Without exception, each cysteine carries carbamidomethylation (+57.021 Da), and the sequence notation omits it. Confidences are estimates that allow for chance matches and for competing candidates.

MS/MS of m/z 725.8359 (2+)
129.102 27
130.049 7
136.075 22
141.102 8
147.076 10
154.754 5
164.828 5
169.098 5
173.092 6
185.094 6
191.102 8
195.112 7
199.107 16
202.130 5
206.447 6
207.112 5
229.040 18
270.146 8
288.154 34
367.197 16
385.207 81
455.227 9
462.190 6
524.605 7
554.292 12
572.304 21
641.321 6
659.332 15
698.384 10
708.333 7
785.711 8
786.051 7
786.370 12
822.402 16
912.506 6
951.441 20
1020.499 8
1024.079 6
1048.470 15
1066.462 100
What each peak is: 136.075: imm. Y | 169.098: b(2)-NH3 | 173.092: y(2)-H2O | 191.102: y(2) | 195.112: internal-PP | 199.107: internal-PT | 270.146: y(3)-H2O | 288.154: y(3) | 367.197: y(4)-H2O | 385.207: y(4) | 455.227: b(5)-H2O | 554.292: b(6)-H2O | 572.304: b(6) | 641.321: b(7)-H2O | 659.332: b(7) | 822.402: b(8) | 951.441: b(9) | 1066.462: b(10)
Call: KGDATVSYEDPPTA, firm, 99%
Modifications: none; Calculated mass: 1449.6624 Da; Precursor error: -3.5 ppm; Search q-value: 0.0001; From protein: RNA-binding protein EWS (EWSR1, Q01844); Protein positions: 410-423; Protein's organism: Homo sapiens; Observed mass: 1449.657 Da; Residues whose order the peaks leave open: K1-V6, T13-A14

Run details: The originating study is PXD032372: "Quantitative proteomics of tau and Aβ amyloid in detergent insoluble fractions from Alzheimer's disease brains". Sampled organism(s): Homo sapiens. Sample details: material: frontal cortex; clinical group: Alzheimer's disease. Digest: Lys-N. Peptides were fragmented with HCD and the spectra were recorded on Orbitrap Eclipse.